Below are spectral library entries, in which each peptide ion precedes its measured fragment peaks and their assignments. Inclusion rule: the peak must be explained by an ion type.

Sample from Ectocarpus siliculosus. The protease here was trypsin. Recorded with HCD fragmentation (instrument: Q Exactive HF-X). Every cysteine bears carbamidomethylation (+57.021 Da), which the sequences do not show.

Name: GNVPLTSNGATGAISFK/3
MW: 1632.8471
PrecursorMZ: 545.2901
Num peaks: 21
120.0810 13 imm. F
129.1025 9 y1-H2O
147.1128 13 y1
155.0455 18 b2-NH3
172.0718 100 b2
183.1494 34 int. PL-CO
211.1442 23 int. PL
243.1457 12 a3
271.1404 15 b3
294.1814 12 y2
312.1909 12 int. PLT
381.2137 22 y3
494.2972 9 y4
565.3362 6 y5
622.3572 23 y6
673.3561 9 y14-H2O^2+
682.3650 8 y14^2+
723.4042 28 y7
851.4646 7 y9
1135.5718 7 y12-H2O
1153.5868 13 y12
Confidence in the match: high

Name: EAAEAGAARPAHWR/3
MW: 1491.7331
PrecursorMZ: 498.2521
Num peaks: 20
110.0717 18 imm. H
129.0657 8 int. AG
143.0820 8 int. AA
173.0923 54 a2
175.1192 36 y1
183.0767 17 b2-H2O
200.1033 8 int. AGA
201.0872 47 b2
254.1149 12 b3-H2O
272.1234 10 b3
383.1552 8 b4-H2O
482.7695 8 y8^2+
511.2760 75 y9^2+
538.2831 10 y10-NH3^2+
546.7946 100 y10^2+
602.3107 19 y11-H2O^2+
611.3157 40 y11^2+
646.8350 59 y12^2+
666.3544 12 y5
682.3561 11 y13^2+
Confidence in the match: high

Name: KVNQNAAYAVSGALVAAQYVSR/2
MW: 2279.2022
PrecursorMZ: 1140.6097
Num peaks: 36
175.1190 14 y1
243.1082 11 int. NQ
262.1510 14 y2
361.2188 8 y3
428.1897 14 int. NQNA
524.2852 13 y4
567.2894 12 b5-NH3
638.3250 15 b6-NH3
652.3420 13 y5
655.3544 17 b6
709.3629 13 b7-NH3
723.3799 21 y6
726.3910 27 b7
794.4146 43 y7
861.4626 8 a8
872.4343 10 b8-NH3
889.4537 29 b8
893.4828 22 y8
943.4664 8 b9-NH3
960.4921 25 b9
1006.5760 16 y9
1042.5398 8 b10-NH3
1059.5618 37 b10
1077.6036 11 y10
1132.1036 45 parent-NH3^2+
1134.6263 32 y11
1146.5941 12 b11
1221.6582 100 y12
1320.7294 54 y13
1387.7467 8 b14
1391.7654 76 y14
1486.8094 9 b15
1554.8289 58 y15
1625.8639 48 y16
1696.8953 26 y17
1810.9547 19 y18
Confidence in the match: high